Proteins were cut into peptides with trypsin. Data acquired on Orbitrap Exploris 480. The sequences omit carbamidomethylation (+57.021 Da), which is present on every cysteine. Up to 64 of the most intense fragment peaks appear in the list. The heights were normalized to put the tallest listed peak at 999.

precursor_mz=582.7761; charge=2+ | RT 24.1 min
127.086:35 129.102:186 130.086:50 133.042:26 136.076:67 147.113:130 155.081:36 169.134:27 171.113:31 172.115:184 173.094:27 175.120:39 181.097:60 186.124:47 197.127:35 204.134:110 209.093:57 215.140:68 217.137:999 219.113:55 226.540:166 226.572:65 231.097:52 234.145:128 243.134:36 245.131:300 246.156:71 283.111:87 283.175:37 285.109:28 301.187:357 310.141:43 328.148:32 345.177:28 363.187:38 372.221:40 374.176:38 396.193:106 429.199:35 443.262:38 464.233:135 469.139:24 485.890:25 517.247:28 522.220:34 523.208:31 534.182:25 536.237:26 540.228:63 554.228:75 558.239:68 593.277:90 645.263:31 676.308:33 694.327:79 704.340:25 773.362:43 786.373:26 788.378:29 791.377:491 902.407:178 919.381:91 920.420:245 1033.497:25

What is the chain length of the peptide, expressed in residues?
It has 10 residues.

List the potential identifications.
1. MIEPTETESK	almost certain

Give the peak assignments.
129.102 -> y1-18, 130.086 -> y1-17, 147.113 -> y1, 215.140 -> internal-IE-28, 217.137 -> a2, 231.097 -> internal-TE, 234.145 -> y2, 243.134 -> internal-IE, 245.131 -> b2, 310.141 -> internal-EPT-18, 328.148 -> internal-EPT, 345.177 -> y3-18, 363.187 -> y3, 374.176 -> b3, 396.193 -> y7^2, 429.199 -> internal-PTET, 464.233 -> y4, 558.239 -> internal-PTETE, 593.277 -> y5, 676.308 -> y6-18, 694.327 -> y6, 773.362 -> y7-18, 791.377 -> y7, 902.407 -> y8-18, 920.420 -> y8, 1033.497 -> y9

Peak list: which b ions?
b2 and b3.

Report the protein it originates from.
Probable glycine dehydrogenase (decarboxylating) subunit 2 (gcvPB, H9UCE6), residues 417 to 426.